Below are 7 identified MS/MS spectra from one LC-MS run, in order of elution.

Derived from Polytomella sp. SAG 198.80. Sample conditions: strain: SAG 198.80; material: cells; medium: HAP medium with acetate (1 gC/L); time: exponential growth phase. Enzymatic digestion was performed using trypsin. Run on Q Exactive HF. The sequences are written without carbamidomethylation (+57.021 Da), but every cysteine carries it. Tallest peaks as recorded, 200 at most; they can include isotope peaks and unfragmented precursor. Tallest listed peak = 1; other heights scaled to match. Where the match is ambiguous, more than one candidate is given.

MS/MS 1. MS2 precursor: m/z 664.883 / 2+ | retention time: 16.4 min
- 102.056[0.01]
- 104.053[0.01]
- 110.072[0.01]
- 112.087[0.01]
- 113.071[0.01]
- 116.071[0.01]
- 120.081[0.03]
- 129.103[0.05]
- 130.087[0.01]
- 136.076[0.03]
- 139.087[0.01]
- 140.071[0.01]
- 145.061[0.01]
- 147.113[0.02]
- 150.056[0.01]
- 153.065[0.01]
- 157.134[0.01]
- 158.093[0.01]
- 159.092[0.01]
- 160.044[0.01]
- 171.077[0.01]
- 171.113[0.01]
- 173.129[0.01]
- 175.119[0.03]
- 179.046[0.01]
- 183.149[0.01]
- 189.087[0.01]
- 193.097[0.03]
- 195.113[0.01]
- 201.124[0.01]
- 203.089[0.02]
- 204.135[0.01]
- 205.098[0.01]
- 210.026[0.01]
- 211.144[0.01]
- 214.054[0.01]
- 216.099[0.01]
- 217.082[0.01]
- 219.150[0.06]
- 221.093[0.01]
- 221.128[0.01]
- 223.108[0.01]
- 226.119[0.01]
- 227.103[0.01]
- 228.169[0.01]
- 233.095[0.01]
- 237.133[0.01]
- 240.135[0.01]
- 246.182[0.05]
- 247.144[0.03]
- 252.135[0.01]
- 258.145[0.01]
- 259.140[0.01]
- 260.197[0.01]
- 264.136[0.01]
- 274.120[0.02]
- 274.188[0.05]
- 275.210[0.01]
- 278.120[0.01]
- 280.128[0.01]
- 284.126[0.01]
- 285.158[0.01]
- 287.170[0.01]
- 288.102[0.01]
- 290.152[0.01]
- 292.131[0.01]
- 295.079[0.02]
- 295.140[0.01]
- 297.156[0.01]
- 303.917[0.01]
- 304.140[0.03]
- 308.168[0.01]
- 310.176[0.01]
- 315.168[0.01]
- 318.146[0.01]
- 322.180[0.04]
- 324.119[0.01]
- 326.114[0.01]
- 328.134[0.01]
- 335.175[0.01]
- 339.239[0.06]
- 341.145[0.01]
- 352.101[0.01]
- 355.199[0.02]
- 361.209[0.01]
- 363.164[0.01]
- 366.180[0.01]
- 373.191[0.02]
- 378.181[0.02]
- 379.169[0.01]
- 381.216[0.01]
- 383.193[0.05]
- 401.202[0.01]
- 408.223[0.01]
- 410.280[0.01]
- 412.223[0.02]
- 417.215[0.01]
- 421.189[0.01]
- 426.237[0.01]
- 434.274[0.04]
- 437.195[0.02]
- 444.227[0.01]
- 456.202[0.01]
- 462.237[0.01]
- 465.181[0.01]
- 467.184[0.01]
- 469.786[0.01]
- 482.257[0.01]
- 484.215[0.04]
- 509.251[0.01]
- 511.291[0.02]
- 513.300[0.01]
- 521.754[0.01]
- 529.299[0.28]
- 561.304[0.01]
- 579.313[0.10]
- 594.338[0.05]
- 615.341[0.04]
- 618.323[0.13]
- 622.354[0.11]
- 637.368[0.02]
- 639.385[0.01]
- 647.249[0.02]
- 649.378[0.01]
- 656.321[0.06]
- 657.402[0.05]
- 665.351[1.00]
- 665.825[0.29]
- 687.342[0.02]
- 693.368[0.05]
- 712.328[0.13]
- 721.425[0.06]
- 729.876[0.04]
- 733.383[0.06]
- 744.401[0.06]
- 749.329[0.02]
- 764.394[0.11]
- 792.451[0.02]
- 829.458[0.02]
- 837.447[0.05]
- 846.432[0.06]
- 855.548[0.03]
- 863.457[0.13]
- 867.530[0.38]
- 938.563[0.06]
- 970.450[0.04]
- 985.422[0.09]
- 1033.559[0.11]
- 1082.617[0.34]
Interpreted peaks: 147.113 y1; 246.182 y2; 361.209 y3; 529.299 y5; 657.402 y6; 867.530 y8; 434.274 y8 2+; 938.563 y9; 469.786 y9 2+; 513.300 y10 2+; 1082.617 y11; 615.341 y12 2+; 247.144 b2; 462.237 b5; 129.103 y1-H2O; 130.087 y1-NH3; 228.169 y2-H2O; 511.291 y5-H2O; 639.385 y6-H2O; 373.191 b4-H2O; 444.227 b5-H2O; 219.150 a2; 216.099 int(GSA); 274.120 int(FGS-H2O); 284.126 int(PAD); 292.131 int(FGS); 339.239 int(PLK); 363.164 int(FGSA); 383.193 int(PADV); 410.280 int(APLK); 622.354 int(PLKPAD); 120.081 immonium F
Peptide: VFGSAPLKPADVK (very strong)

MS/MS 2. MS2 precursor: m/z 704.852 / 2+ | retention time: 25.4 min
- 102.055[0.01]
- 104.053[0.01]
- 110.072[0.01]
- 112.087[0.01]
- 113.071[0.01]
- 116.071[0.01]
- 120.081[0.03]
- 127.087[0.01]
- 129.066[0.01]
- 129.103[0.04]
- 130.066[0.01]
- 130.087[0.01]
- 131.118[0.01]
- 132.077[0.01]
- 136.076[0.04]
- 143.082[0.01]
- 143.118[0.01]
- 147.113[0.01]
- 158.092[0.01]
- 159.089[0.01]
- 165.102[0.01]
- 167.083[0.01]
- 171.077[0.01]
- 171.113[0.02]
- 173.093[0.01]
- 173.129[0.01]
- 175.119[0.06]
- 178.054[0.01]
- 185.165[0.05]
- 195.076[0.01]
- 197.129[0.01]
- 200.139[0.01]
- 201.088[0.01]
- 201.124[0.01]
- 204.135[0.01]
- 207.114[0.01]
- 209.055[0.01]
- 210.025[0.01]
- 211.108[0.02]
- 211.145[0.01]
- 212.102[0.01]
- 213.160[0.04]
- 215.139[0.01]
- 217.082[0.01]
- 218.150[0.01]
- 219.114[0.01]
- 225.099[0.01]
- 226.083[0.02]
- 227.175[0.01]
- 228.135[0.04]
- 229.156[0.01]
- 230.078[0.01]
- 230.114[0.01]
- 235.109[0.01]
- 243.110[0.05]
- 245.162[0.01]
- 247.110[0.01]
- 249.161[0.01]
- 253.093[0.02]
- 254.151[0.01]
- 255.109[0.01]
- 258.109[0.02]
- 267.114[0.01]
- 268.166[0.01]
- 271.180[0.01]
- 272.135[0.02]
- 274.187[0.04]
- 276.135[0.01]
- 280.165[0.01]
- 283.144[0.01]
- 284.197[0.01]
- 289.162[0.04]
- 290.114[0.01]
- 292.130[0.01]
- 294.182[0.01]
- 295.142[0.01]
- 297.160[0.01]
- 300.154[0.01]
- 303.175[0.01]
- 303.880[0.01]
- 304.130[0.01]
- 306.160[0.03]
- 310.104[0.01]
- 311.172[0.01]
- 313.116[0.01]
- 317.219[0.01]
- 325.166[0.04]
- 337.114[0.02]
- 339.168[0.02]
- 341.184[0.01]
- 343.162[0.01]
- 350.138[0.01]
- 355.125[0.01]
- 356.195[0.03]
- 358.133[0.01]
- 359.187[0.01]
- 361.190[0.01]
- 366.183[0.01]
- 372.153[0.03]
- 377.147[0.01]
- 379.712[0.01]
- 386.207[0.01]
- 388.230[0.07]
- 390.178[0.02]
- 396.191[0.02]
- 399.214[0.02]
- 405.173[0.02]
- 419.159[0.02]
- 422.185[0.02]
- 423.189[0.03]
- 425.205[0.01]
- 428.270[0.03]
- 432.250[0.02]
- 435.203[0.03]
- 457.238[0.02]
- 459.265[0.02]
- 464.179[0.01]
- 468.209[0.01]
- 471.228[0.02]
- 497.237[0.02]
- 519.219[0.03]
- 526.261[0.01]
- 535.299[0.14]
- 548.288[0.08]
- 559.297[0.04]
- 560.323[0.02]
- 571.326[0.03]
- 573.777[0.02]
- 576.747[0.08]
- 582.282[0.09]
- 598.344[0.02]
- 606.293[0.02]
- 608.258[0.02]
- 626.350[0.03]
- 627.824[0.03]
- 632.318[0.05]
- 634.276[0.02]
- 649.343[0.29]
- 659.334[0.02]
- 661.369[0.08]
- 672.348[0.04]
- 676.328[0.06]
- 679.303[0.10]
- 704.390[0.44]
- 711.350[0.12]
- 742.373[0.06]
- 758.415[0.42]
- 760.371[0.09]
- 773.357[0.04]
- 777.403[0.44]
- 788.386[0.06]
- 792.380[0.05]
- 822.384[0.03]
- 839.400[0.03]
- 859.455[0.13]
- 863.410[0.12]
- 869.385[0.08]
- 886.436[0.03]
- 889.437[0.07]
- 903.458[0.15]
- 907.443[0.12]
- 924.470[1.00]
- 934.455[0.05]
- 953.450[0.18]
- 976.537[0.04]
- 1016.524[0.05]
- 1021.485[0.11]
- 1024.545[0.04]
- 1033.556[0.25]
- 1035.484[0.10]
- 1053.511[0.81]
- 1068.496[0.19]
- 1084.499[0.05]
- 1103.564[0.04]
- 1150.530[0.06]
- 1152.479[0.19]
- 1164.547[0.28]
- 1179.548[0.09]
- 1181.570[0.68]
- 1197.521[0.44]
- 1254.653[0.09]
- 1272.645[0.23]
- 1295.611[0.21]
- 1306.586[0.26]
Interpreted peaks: 175.119 y1; 289.162 y2; 388.230 y3; 535.299 y4; 649.343 y5; 777.403 y6; 924.470 y7; 1053.511 y8; 1181.570 y9; 1295.611 y10; 228.135 b2; 356.195 b3; 760.371 b6; 1021.485 b8; 158.092 y1-NH3; 272.135 y2-NH3; 632.318 y5-NH3; 907.443 y7-NH3; 1164.547 y9-NH3; 582.282 y9-H2O 2+; 211.108 b2-NH3; 339.168 b3-NH3; 468.209 b4-NH3; 200.139 a2; 230.114 int(QE-CO); 243.110 int(NQ); 258.109 int(QE); 276.135 int(FQ); 361.190 int(NFV); 372.153 int(NQE); 390.178 int(FQN); 519.219 int(NQEF); 102.055 immonium E; 112.087 immonium R-NH3; 120.081 immonium F
Peptide: INQEFQNFVNR (very strong)

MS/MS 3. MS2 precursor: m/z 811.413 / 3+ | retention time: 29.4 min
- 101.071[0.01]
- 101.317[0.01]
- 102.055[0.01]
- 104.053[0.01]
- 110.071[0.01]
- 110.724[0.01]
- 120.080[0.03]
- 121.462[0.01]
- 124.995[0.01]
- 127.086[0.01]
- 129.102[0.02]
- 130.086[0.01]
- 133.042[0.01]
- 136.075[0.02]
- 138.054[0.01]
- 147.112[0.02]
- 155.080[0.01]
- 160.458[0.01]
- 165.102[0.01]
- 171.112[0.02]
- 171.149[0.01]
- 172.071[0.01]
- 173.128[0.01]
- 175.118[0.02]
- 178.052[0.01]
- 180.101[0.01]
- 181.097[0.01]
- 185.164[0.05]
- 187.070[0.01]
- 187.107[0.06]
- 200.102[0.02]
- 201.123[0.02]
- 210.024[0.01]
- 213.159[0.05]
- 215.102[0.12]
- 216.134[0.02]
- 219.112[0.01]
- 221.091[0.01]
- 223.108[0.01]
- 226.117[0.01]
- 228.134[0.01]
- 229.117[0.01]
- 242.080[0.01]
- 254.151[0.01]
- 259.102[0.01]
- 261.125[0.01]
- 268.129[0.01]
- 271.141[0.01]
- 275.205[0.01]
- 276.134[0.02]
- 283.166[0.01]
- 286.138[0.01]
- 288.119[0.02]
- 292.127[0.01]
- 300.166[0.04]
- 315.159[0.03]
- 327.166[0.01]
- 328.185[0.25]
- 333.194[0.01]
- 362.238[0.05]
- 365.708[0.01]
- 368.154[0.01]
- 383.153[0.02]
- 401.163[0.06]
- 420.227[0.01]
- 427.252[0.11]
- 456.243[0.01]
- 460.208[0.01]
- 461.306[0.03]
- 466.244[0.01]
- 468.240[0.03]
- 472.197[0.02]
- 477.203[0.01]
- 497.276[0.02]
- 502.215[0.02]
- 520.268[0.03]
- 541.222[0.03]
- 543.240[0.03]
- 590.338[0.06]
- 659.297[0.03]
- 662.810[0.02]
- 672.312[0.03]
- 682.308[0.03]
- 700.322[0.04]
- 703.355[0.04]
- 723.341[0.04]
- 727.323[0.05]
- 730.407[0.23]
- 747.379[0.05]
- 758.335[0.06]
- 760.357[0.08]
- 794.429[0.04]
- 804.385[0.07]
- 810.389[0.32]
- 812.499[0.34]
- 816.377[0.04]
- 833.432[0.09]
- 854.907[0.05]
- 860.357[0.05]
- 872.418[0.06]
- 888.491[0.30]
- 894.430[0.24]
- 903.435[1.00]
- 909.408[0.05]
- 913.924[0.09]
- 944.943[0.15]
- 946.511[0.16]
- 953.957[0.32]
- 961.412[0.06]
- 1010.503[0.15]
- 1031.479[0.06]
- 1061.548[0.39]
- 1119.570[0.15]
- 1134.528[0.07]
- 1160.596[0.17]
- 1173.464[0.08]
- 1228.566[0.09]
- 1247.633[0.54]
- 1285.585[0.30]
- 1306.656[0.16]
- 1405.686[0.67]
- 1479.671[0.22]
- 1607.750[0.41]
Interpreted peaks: 147.112 y1; 275.205 y2; 362.238 y3; 461.306 y4; 590.338 y5; 833.432 y7; 946.511 y8; 1061.548 y9; 1160.596 y10; 1247.633 y11; 703.355 y13 2+; 1607.750 y15; 804.385 y15 2+; 854.907 y16 2+; 903.435 y17 2+; 953.957 y18 2+; 215.102 b2; 328.185 b3; 427.252 b4; 129.102 y1-H2O; 130.086 y1-NH3; 894.430 y17-H2O 2+; 944.943 y18-H2O 2+; 187.107 a2; 173.128 int(VT-CO); 185.164 int(VL-CO); 201.123 int(VT); 213.159 int(VL); 216.134 int(SK); 228.134 int(LN); 229.117 int(DL); 268.129 int(PTS-H2O); 286.138 int(PTS); 401.163 int(PTSD); 472.197 int(DLNE); 102.055 immonium E
Peptide: DVLVVTPTSDGTSVDLNEEVSKK (very strong)

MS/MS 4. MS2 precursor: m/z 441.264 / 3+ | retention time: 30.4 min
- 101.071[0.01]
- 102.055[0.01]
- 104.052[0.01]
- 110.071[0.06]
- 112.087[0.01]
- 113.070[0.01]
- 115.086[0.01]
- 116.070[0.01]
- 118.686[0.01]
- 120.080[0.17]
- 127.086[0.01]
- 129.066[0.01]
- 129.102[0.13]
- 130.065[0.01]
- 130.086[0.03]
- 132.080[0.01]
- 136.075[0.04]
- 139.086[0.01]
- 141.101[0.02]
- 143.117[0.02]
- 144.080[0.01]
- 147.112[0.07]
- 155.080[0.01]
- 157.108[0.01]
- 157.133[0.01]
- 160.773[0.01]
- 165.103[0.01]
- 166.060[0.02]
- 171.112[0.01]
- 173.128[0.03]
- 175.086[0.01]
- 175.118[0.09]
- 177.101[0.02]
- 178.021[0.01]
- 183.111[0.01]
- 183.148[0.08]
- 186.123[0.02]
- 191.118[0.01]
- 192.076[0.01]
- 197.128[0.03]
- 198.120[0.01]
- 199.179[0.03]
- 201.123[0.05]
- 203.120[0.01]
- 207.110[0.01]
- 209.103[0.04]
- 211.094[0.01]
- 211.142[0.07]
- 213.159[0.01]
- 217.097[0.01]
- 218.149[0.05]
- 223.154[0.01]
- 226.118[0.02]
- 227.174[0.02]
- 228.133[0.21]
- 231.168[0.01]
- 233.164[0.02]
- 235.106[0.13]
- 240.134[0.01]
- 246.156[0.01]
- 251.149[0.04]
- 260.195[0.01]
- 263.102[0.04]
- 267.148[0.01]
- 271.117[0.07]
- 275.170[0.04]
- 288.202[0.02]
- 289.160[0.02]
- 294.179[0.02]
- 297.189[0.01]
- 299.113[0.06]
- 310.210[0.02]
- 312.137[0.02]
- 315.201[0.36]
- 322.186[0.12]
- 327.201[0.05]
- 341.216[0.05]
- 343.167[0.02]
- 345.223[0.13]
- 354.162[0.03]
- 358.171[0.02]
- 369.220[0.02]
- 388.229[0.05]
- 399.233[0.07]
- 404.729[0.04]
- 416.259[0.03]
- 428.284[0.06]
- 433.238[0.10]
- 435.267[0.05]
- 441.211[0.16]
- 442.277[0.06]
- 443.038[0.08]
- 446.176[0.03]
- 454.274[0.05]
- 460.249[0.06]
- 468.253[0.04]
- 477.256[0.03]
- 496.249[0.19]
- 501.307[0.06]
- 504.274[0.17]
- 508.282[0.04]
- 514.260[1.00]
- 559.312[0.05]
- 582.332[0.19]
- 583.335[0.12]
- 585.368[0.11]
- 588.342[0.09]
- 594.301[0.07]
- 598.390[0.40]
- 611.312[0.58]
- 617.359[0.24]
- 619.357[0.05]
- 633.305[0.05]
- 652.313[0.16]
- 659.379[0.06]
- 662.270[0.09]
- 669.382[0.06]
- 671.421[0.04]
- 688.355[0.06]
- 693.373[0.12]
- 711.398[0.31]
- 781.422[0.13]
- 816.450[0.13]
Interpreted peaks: 147.112 y1; 218.149 y2; 315.201 y3; 428.284 y4; 598.390 y6; 399.233 b3; 514.260 b4; 611.312 b5; 781.422 b7; 588.342 b11 2+; 129.102 y1-H2O; 130.086 y1-NH3; 201.123 y2-NH3; 297.189 y3-H2O; 127.086 b2-NH3 2+; 496.249 b4-H2O; 102.055 immonium E; 112.087 immonium R-NH3
Peptide: RIEDPIGLLPAK (very strong)
Probable co-eluting peptide: AHLLFDLHKEVDGLR, charge 4, m/z 441.49; its peaks: 175.118 y1; 209.103 b2; 288.202 y2; 322.186 b3; 345.223 y3; 435.267 b4; 460.249 y4; 688.355 y6; 816.450 y7

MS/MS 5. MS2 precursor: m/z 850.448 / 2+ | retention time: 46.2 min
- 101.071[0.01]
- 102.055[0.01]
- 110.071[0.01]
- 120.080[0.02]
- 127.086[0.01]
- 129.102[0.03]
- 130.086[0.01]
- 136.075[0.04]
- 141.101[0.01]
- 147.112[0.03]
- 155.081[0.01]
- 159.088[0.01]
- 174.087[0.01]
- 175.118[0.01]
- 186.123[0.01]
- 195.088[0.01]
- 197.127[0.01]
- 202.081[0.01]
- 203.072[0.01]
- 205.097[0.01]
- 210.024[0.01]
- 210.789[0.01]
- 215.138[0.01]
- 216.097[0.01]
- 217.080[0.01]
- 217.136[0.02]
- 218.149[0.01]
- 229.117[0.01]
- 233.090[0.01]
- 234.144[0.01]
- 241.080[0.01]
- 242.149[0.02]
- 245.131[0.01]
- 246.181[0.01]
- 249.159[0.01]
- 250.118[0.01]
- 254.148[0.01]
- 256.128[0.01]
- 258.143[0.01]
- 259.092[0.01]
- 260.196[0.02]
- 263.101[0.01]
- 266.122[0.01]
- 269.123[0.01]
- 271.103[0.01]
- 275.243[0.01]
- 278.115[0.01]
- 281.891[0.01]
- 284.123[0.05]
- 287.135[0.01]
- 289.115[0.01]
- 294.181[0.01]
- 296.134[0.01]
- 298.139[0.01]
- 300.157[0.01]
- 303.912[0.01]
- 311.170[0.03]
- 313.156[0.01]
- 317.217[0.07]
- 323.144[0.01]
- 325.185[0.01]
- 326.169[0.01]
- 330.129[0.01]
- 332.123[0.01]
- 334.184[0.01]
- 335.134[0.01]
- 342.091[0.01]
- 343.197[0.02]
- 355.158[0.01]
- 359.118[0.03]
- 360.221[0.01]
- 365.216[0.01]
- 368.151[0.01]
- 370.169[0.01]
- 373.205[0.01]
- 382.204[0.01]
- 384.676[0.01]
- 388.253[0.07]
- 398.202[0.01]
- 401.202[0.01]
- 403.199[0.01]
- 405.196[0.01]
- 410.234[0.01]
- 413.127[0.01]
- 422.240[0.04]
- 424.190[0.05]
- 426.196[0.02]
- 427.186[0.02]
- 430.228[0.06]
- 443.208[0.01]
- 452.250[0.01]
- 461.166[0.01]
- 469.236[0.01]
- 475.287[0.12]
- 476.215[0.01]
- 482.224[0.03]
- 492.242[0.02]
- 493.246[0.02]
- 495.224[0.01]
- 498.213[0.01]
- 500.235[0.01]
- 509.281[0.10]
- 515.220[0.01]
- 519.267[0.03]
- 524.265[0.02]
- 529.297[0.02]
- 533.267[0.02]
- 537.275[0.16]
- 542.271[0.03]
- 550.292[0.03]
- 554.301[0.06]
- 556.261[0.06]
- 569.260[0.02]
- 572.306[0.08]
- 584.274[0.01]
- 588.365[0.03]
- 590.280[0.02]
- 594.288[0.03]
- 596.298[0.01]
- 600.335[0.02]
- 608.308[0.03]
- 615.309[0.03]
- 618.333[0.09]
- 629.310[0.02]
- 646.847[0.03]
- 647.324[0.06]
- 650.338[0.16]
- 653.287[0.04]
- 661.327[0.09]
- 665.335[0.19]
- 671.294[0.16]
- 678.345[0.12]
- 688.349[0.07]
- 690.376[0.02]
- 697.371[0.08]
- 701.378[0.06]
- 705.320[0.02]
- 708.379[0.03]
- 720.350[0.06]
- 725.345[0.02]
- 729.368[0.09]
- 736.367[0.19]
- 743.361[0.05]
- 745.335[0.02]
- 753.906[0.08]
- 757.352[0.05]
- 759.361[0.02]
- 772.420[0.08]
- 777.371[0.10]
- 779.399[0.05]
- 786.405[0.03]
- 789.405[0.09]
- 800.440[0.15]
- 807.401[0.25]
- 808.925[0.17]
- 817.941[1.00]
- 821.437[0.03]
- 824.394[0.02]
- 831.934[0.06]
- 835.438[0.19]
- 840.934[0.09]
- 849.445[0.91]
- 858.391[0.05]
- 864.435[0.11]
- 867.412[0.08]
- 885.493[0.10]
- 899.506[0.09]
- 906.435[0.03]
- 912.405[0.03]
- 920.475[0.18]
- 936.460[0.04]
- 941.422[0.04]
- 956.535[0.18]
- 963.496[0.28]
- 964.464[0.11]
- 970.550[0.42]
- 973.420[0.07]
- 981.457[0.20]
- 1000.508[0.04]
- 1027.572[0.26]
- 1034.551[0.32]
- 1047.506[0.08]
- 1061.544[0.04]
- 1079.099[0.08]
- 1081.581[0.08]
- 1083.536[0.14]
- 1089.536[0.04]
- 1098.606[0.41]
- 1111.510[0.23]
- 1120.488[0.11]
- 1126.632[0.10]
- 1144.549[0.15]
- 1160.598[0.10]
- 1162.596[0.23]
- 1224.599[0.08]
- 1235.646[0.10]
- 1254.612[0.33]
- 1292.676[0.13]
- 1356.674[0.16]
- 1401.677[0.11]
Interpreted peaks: 147.112 y1; 373.205 y3; 430.228 y4; 529.297 y5; 600.335 y6; 701.378 y7; 772.420 y8; 885.493 y9; 956.535 y10; 1027.572 y11; 1126.632 y12; 245.131 b2; 129.102 y1-H2O; 130.086 y1-NH3; 258.143 y2-H2O; 217.136 a2; 102.055 immonium E
Peptide: LMAEEVAALATAVGPEK (strong)

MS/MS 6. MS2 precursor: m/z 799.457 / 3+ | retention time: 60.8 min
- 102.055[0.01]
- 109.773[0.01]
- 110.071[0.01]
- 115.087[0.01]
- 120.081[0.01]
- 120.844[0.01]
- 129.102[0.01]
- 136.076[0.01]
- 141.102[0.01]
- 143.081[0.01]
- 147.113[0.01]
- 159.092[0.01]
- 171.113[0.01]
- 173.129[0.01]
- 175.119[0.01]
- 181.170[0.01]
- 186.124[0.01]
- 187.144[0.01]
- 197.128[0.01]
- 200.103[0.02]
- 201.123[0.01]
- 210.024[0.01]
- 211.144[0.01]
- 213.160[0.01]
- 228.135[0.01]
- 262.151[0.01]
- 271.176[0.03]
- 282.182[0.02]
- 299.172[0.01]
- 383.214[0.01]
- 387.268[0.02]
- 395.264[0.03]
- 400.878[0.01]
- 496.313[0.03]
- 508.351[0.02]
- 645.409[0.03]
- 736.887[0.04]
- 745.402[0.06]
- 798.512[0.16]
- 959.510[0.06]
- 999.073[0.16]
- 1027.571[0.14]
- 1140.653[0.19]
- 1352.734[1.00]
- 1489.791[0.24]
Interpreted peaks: 175.119 y1; 387.268 y3; 1027.571 y9; 1140.653 y10; 1352.734 y12; 1489.791 y13; 745.402 y13 2+; 999.073 y18 2+; 143.081 b2; 200.103 b3; 299.172 b4; 271.176 y2-NH3; 736.887 y13-NH3 2+; 115.087 a2; 173.129 int(VT-CO); 201.123 int(VT); 211.144 int(LP); 213.160 int(LV); 228.135 int(AGV); 282.182 int(PAL); 395.264 int(PALL); 508.351 int(PALLI); 645.409 int(PALLIH); 102.055 immonium E; 110.071 immonium H
Peptide: AAGVTPALLIHPDLPESLVDVLR (strong)

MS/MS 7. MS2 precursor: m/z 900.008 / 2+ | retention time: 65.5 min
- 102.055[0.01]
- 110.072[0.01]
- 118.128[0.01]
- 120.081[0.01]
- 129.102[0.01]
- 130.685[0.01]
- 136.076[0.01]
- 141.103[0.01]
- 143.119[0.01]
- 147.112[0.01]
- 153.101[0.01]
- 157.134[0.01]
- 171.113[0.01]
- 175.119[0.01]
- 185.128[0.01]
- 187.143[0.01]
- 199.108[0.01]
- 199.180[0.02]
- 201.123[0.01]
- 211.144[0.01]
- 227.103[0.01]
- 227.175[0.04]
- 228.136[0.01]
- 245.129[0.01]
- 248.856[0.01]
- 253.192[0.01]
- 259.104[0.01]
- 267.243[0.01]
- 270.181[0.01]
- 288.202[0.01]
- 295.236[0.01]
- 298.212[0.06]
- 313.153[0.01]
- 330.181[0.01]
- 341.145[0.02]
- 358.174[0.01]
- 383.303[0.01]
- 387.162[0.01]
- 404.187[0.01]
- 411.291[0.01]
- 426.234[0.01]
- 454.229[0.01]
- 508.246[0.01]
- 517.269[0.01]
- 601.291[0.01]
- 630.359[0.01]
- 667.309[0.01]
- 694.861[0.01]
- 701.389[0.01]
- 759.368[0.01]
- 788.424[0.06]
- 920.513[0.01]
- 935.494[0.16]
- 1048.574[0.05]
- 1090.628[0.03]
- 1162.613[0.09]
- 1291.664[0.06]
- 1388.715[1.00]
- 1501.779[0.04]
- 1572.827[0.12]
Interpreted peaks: 175.119 y1; 404.187 y3; 517.269 y4; 630.359 y5; 701.389 y6; 788.424 y7; 935.494 y8; 1048.574 y9; 1162.613 y10; 1291.664 y11; 1388.715 y12; 694.861 y12 2+; 1501.779 y13; 1572.827 y14; 227.175 b2; 298.212 b3; 411.291 b4; 387.162 y3-NH3; 199.180 a2; 383.303 a4; 157.134 int(IA-CO); 185.128 int(IA); 199.108 int(PE-CO); 211.144 int(LP); 227.103 int(PE); 228.136 int(NI); 341.145 int(PEN); 454.229 int(LPEN); 102.055 immonium E; 120.081 immonium F
Peptide: IIALPENIFSALLNDR (very strong)